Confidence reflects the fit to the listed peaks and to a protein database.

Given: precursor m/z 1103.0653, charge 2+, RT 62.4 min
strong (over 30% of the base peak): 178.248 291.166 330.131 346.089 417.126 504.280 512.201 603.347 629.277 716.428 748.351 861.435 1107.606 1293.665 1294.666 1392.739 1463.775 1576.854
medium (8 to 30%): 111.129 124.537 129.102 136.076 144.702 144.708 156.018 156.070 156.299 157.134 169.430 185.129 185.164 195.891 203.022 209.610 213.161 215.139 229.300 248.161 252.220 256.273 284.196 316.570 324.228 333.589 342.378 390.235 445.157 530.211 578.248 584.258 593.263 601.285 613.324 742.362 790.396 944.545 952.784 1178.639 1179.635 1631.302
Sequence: LADN[Deamidated]DVIAVDAYEVLVNVSGK
Match confidence: 95%
Modifications: deamidation on N4
Measured neutral mass: 2204.116 Da
Stretches of unproven order: L1-A2, D3-D5, E13-V14, S19-K21
What each peak is:
- 291.166: y3
- 390.235: y4
- 504.280: y5
- 603.347: y6
- 716.428: y7
- 944.545: y9
- 1107.606: y10
- 1178.639: y11
- 1293.665: y12
- 1392.739: y13
- 1463.775: y14
- 1576.854: y15
- 185.129: b2
- 530.211: b5
- 629.277: b6
- 742.362: b7
- 129.102: y1-H2O
- 512.201: b5-H2O
- 157.134: a2
- 601.285: a6
- 185.164: VI-CO internal
- 213.161: VI internal
- 284.196: VIA internal
- 330.131: N[Deamidated]DV internal
- 346.089: DN[Deamidated]D internal
- 417.126: ADN[Deamidated]D internal
- 445.157: DN[Deamidated]DV internal
- 136.076: Y immonium
- 1179.635: y11 isotope
- 1294.666: y12 isotope

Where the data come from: Organism(s): Prevotella intermedia ATCC 25611 = DSM 20706. The sample: strain: ATCC 25611. Digested with trypsin. Mass spectrometer: Orbitrap Fusion Lumos.